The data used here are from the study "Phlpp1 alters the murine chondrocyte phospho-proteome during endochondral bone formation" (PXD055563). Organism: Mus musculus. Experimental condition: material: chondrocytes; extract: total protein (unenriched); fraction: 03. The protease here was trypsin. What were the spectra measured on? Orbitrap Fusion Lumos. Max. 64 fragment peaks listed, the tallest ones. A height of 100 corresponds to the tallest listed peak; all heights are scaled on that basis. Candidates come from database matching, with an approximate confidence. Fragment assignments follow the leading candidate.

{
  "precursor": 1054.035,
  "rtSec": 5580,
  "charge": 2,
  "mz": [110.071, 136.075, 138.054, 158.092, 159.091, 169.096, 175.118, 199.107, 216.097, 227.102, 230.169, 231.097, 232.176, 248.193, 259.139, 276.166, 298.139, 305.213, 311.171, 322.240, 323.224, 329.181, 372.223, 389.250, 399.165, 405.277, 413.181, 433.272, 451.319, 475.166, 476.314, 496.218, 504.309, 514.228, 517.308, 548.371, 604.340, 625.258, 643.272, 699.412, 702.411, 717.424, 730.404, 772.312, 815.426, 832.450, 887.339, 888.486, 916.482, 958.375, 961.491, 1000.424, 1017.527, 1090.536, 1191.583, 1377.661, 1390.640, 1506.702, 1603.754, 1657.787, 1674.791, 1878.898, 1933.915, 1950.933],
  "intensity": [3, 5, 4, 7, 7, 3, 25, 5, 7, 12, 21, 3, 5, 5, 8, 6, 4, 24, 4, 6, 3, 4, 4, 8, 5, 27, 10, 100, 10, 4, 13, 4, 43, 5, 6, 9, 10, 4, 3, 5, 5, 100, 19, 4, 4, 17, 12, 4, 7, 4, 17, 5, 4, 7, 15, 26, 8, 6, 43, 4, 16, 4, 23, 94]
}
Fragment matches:
y1 +R: 175.12
y2 +T: 276.17
y3 +L: 389.25
y4 +Q: 517.31
y5 +S: 604.34
y6 +L: 717.42
y7 +D: 832.45
y8 +E: 961.49
y9 +E: 1090.54
y10 +T: 1191.58
y11 +W: 1377.66
y12 +E: 1506.70
y13 +P: 1603.75
y14 +A: 1674.79
b1 +(tmtpro)-Q: 433.27
b2 +A: 504.31
b4 +PE: 730.40
b5 +W: 916.48
b6 +T: 1017.53
b9 +EED: 1390.64
y1-NH3: 158.09
y2-NH3: 259.14
y3-NH3: 372.22
y6-H2O: 699.41
y7-NH3: 815.43
a1: 405.28
a2: 476.31
a4: 702.41
a5: 888.49
internal AP: 169.10
internal PE-CO: 199.11
internal SQ: 216.10
internal PE: 227.10
internal TE: 231.10
internal APE: 298.14
internal LSQ-H2O: 311.17
internal LSQ: 329.18
internal PEW: 413.18
internal TEED: 475.17
internal PEWT: 514.23
internal PEWTE: 643.27
internal PEWTEE: 772.31
immonium W: 159.09
intact tag: 305.21
Proposed peptide: (tmtpro)-QAPEWTEEDLSQLTR
Certainty: 99%
Could also be: -
Theoretical neutral mass: 2106.0554 Da; Protein: DnaJ homolog subfamily C member 1 (Dnajc1, Q61712); Order not shown by the fragments: none